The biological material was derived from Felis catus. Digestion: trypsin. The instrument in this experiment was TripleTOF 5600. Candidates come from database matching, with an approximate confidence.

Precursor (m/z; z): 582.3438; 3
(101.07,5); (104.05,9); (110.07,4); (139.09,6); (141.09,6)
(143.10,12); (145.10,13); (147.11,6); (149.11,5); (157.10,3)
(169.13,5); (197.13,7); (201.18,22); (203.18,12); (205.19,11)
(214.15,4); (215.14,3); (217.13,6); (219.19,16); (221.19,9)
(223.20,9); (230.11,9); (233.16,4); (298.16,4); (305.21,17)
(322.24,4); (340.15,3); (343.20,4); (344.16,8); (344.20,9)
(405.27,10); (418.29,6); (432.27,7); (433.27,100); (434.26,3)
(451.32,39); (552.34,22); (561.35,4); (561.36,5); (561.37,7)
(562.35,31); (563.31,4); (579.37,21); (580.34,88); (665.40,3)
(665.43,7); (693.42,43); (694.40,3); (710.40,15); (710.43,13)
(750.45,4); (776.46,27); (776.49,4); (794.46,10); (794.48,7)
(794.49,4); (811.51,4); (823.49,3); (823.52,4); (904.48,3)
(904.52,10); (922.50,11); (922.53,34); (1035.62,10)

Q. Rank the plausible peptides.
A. [iTRAQ8plex]-QFLTQLMQK[iTRAQ8plex], probability 99%

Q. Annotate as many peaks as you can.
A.
m/z 101.07: imm Q
m/z 104.05: imm M
m/z 197.13: internal LT-H2O
m/z 215.14: internal LT
m/z 230.11: internal TQ
m/z 305.21: whole tag
m/z 343.20: internal LTQ
m/z 405.27: a1+
m/z 433.27: b1+
m/z 451.32: y1+
m/z 552.34: a2+
m/z 561.36: y2-H2O+
m/z 562.35: y2-NH3+
m/z 563.31: b2-NH3+
m/z 579.37: y2+
m/z 580.34: b2+
m/z 665.43: a3+
m/z 693.42: b3+
m/z 710.40: y3+
m/z 776.46: b4-H2O+
m/z 794.48: b4+
m/z 823.49: y4+
m/z 904.52: b5-H2O+
m/z 922.53: b5+
m/z 1035.62: b6+

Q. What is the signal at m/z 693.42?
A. The peak at m/z 693.42 is the ion b3+, which here means the first 3 residues (QFL), charge 1+.

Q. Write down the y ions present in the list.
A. y1, y2, y3 and y4.

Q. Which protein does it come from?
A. Splicing factor 3a subunit 1 (SF3A1, A0ABI7YLY1), residues 180 to 188.